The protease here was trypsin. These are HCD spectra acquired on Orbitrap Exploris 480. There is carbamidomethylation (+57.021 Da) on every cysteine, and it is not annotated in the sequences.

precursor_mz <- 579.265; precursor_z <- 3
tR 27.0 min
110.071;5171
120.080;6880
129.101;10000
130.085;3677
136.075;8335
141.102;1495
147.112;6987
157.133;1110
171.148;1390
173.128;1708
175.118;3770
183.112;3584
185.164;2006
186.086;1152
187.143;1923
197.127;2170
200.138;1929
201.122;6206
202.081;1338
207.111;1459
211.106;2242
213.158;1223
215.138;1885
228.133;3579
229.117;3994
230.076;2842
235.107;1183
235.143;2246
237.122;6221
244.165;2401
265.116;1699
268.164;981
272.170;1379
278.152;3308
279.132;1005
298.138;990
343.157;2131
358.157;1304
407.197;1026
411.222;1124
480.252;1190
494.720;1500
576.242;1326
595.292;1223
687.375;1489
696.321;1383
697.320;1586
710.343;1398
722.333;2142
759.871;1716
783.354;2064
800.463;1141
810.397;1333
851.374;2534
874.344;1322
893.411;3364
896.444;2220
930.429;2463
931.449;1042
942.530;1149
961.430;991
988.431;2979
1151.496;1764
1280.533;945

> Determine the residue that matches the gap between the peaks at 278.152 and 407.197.
The gap is 129.045, which matches glutamate (E), residue mass 129.043.

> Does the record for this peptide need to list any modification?
No modification to report.

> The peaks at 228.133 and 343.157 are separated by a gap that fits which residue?
Here the gap is 115.024, a match for aspartate (D) with its residue mass of 115.027.

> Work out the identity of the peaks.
{"y1": 147.112, "y2": 278.152, "y3": 407.197, "y6": 722.333, "y7": 851.374, "y8": 988.431, "y8^2": 494.720, "y9": 1151.496, "y10": 1280.533, "y11^2": 697.320, "b2": 228.133, "b3": 343.157, "y1-18": 129.101, "y1-17": 130.085, "b2-17": 211.106, "a2": 200.138, "internal-DIE": 358.157, "imm. H": 110.071, "imm. Y": 136.075}

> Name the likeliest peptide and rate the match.
LNDIEYHESIDEMK, high

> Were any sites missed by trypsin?
Zero missed sites.

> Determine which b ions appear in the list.
b2 and b3.